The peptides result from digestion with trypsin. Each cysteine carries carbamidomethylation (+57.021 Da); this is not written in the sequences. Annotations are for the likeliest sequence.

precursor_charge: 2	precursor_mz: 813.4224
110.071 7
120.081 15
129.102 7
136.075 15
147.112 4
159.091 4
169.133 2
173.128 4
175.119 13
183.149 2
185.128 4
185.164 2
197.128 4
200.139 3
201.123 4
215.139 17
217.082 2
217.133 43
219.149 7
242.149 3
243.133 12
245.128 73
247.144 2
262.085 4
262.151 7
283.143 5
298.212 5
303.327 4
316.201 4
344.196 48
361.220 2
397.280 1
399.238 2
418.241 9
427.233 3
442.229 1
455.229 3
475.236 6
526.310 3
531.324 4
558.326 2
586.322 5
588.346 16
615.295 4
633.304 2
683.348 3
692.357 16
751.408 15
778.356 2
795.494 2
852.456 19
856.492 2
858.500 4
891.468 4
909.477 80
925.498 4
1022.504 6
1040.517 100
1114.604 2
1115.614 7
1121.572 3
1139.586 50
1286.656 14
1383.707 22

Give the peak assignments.
175.12 = y(1) | 262.15 = y(2) | 361.22 = y(3) | 418.24 = y(4) | 531.32 = y(5) | 588.35 = y(6) | 751.41 = y(7) | 852.46 = y(8) | 909.48 = y(9) | 1040.52 = y(10) | 1139.59 = y(11) | 1286.66 = y(12) | 1383.71 = y(13) | 692.36 = y(13)^2 | 243.13 = b(2) | 586.32 = b(5) | 344.20 = y(3)-17 | 891.47 = y(9)-18 | 1022.50 = y(10)-18 | 1121.57 = y(11)-18 | 683.35 = y(13)-18^2 | 215.14 = a(2) | 558.33 = a(5) | 217.13 = internal PF-28 | 219.15 = internal FV-28 | 245.13 = internal PF | 247.14 = internal FV | 475.24 = internal PFVM | 633.30 = internal PFVMGT | 120.08 = imm(F) | 136.08 = imm(Y)

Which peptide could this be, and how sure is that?
LEPFVMGTYGIGVSR
Match confidence: 0.99

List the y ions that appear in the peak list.
y1, y2, y3, y4, y5, y6, y7, y8, y9, y10, y11, y12 and y13.

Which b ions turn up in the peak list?
b2 and b5.